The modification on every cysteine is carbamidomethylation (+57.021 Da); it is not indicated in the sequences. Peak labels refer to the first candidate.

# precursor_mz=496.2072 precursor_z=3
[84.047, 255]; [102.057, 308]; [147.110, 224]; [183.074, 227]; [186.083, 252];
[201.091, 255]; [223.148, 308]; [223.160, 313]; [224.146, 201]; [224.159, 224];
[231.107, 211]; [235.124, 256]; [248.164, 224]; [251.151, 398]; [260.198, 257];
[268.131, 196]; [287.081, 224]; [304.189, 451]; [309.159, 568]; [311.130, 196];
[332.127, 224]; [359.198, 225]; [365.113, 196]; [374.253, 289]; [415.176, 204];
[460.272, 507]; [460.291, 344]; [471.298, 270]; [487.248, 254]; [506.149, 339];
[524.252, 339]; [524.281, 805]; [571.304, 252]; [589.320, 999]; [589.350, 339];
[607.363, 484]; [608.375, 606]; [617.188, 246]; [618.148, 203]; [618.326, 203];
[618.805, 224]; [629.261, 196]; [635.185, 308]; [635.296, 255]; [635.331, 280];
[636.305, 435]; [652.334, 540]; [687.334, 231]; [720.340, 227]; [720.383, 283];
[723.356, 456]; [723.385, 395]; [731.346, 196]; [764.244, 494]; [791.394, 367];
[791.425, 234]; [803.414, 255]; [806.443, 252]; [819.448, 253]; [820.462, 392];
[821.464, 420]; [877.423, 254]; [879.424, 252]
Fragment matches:
- immonium E, 102.057
- y1, 147.110
- y2, 248.164
- y3-H2O, 359.198
- b4, 506.149
- y4, 524.281
- b5-H2O, 617.188
- b5, 635.185
- y5-NH3, 635.296
- y5, 652.334
- y6, 723.356
- b6, 764.244
Likeliest peptide: GCCQEEAQFETK, probability 90%
PTMs: only the fixed ones
Formula: C59H91N17O24S2
Calculated monoisotopic mass: 1485.5864 Da
Mass error: +9.0 ppm
Matched intensity: 22%
Backbone bonds with an ion: 7 of 11
Protein: Selenoprotein F (SELENOF, O60613)
Residues: 72-83
Protein's organism: Homo sapiens
Measured neutral mass: 1485.600 Da

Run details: Sample species: Homo sapiens. The protein sample was treated with trypsin for digestion. Instrument of acquisition: TripleTOF 5600.